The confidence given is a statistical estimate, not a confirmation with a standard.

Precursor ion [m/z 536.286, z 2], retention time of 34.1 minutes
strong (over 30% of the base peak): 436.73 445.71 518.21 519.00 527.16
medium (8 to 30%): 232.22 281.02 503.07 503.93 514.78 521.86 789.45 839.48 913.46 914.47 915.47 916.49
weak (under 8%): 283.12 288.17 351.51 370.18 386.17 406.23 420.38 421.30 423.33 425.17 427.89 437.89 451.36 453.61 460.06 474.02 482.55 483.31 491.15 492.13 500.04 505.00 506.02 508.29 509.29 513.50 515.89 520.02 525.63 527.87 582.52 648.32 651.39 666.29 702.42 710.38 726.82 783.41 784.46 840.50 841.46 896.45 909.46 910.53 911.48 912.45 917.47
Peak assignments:
mz,ion
283.12,y2
370.18,y3
666.29,y6
406.23,b1
503.07,b2
702.42,b4
789.45,b5
648.32,y6-18
527.16,precursor-18^2
Best candidate: [+304.2071]-TPQASTY (speculative, 30%)

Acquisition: In terms of species, the sample is from Homo sapiens. Recorded for this sample: material: retina (macular punch inferior to fovea); mixed in multiplex: post-mortem interval 12 h and 18 h, 7 donors; fraction: high pH fraction 17% acetonitrile. The protease here was trypsin. Mass spectrometer: Orbitrap Eclipse. Fragmentation method: CID. The fragment scans are low resolution (about ±0.5 m/z).